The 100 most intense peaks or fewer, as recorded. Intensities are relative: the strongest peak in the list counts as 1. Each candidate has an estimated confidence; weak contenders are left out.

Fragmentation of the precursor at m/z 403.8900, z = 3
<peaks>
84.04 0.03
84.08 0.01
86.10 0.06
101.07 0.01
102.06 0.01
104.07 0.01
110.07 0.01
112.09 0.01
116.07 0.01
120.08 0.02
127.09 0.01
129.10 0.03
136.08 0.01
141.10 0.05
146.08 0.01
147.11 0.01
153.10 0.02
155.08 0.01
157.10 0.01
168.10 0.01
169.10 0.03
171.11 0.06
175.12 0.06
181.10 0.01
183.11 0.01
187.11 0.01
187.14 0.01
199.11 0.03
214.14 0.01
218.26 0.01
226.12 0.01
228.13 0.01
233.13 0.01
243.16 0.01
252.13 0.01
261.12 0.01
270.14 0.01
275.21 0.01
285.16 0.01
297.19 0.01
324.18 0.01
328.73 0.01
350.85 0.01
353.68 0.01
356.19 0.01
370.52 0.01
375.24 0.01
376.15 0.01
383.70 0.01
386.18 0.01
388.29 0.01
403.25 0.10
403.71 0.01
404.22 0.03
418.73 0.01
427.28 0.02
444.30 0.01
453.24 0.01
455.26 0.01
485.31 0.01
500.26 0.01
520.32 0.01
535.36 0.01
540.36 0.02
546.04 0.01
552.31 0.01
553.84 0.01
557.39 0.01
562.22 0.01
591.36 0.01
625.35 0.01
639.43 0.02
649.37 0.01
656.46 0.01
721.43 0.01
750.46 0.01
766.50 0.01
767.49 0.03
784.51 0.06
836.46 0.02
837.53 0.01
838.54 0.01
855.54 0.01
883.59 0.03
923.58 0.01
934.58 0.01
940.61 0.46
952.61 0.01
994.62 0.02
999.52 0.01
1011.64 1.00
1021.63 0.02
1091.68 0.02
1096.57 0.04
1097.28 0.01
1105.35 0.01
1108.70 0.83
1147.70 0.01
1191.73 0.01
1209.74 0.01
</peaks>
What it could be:
1. LPYDGEFIKK (good)
Chemical formula: C58H88N12O16
Cleavages seen: 8 of 9
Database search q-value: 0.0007
Species: Homo sapiens
Neutral mass: 1208.648 Da
Peak assignments:
mz,ion
86.10,imm(L/I)
1096.57,y9
84.04,imm(E-18)
129.10,y1-18
120.08,imm(F)
836.46,y7
136.08,imm(Y)
84.08,imm(K-17)
721.43,y6
999.52,y8
275.21,y2
147.11,y1
102.06,imm(E)
500.26,y8^2+
356.19,b3-18
388.29,y3
418.73,y7^2+
535.36,y4
Probable co-eluting peptide: TPAGVQVILRR, 3+, precursor 403.92. Ions: y1 175.12, b2 199.11, b3 270.14, y3 444.30, y4 557.39, y5 656.46, y6 784.51, y7 883.59, y8 940.61, y9 1011.64, y10 1108.70

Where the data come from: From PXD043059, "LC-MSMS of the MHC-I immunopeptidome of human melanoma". Species sampled: Homo sapiens. Conditions of this sample: extract: MHC class I immunoprecipitated peptides. These are peptides measured without any protease digest. The measurements were made on orbitrap.